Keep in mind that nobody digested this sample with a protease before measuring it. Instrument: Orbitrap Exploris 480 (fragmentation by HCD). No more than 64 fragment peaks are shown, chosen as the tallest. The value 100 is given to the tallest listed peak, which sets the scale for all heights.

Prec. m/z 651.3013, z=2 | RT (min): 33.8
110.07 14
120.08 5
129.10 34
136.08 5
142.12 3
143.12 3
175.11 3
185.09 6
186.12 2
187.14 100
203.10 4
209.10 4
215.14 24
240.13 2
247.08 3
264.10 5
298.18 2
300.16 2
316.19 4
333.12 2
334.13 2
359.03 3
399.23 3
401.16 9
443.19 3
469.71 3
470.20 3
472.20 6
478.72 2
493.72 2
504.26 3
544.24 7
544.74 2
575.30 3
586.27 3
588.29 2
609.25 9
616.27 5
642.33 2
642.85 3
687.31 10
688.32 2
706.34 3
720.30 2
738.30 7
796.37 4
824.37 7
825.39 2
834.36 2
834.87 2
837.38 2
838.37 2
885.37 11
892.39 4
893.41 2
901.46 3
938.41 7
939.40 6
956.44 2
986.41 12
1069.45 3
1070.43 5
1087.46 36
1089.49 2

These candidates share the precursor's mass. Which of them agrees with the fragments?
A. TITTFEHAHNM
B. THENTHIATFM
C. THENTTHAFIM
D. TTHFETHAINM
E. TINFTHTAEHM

A, sequence TITTFEHAHNM. Count of matched b and y ions: 13 for A, 1 for B, 1 for C, 3 for D and 3 for E.

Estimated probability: 99%
Fragment annotation: a2 (187.14), y9 (1087.46), b2 (215.14), imm(H) (110.07), y8 (986.41), y7 (885.37), y3 (401.16), y5 (609.25), y9^2+ (544.24), y6 (738.30), y4 (472.20), internal TT-18 (185.09), imm(F) (120.08), y9-17 (1070.43), y2 (264.10), b3 (316.19), internal HA (209.10), internal TT (203.10), y9-18 (1069.45), internal TT-28 (175.11), b4-18 (399.23), y2-17 (247.08), y7^2+ (443.19), b3-18 (298.18), y8^2+ (493.72), y6-18 (720.30)